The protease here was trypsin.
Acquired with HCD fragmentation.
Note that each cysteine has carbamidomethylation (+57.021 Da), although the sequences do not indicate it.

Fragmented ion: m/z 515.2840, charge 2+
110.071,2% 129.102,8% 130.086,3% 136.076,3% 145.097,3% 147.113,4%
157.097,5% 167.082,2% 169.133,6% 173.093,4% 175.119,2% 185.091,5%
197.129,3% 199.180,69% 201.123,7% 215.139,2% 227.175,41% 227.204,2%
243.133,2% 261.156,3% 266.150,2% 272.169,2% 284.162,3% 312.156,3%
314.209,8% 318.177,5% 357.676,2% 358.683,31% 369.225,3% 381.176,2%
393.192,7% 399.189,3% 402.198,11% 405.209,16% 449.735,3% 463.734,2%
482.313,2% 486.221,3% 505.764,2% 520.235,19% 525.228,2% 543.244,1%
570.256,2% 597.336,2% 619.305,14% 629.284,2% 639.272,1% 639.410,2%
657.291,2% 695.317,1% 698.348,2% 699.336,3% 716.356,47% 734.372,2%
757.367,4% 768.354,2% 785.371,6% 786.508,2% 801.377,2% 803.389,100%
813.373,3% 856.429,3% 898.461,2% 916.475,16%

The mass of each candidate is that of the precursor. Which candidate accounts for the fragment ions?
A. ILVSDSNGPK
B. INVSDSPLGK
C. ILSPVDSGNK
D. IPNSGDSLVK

The answer is C, ILSPVDSGNK.

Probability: 99%
Interpreted peaks:
147.113  y1
261.156  y2
318.177  y3
405.209  y4
520.235  y5
619.305  y6
716.356  y7
358.683  y7++
803.389  y8
402.198  y8++
916.475  y9
227.175  b2
314.209  b3
129.102  y1-H2O
130.086  y1-NH3
698.348  y7-H2O
699.336  y7-NH3
785.371  y8-H2O
393.192  y8-H2O++
898.461  y9-H2O
449.735  y9-H2O++
199.180  a2
157.097  internal SP-CO
167.082  internal SP-H2O
169.133  internal PV-CO
185.091  internal SP
197.129  internal PV
201.123  internal LS
266.150  internal SPV-H2O
284.162  internal SPV
312.156  internal PVD
399.189  internal SPVD
570.256  internal PVDSGN
Apparently also in the isolation window: TAVCDIPPR (2+, m/z 514.76): b2 173.093, y1 175.119, y3 369.225, y5 597.336, y6 757.367, y7 856.429